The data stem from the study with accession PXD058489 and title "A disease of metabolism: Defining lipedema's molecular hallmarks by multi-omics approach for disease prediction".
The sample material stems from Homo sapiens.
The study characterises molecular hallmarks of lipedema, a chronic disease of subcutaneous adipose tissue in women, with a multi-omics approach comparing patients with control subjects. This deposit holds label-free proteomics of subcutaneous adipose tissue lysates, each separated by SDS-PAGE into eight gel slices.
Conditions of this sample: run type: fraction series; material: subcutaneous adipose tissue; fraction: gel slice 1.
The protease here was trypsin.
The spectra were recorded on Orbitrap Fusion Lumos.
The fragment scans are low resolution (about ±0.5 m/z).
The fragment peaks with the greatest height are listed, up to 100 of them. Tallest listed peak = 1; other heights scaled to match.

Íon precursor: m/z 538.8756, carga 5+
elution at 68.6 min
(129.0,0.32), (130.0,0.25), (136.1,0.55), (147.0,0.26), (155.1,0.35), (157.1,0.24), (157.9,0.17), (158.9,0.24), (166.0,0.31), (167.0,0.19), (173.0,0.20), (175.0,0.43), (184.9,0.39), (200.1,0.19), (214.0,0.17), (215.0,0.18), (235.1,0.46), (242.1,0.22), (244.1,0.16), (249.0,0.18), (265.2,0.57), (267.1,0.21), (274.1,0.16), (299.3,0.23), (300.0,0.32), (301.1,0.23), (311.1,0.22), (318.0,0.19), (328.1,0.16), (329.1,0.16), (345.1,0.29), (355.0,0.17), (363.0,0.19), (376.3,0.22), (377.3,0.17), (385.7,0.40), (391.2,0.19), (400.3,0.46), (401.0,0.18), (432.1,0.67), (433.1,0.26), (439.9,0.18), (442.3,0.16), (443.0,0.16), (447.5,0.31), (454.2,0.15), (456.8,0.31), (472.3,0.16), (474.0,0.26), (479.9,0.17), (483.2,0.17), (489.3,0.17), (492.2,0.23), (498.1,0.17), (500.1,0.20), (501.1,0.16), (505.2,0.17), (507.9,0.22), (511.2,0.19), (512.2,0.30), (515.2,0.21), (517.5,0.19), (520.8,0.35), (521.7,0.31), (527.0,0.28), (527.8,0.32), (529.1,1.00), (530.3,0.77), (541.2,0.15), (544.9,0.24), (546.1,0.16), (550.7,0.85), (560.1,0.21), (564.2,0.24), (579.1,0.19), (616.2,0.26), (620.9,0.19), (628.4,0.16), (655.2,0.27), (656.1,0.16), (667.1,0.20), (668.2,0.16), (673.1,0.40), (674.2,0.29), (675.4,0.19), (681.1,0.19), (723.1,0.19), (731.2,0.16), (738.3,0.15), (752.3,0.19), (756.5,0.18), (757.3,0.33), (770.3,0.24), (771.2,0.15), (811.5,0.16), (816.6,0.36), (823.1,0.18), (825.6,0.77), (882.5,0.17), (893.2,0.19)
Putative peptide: HPGAHQGNLASGLHSNAIASPGSPSLGR (99%)
Molecular formula: C113H180N40O37
Cleavages seen: 14 of 27
Protein: Tensin-1 (TNS1, Q9HBL0)
Species: Homo sapiens
Assignments:
mz,ion
175.0,y1
235.1,b2
265.2,y5²⁺
345.1,y3
363.0,b4
385.7,y8²⁺
400.3,b8²⁺
432.1,y4
433.1,y4 M+1
456.8,b9²⁺
492.2,b10²⁺
500.1,b5
529.1,y5
550.7,b17³⁺
616.2,y6
655.2,y7-H2O
667.1,b7-H2O
673.1,y7
752.3,y8-H2O
770.3,y8
771.2,y8 M+1
825.6,b17²⁺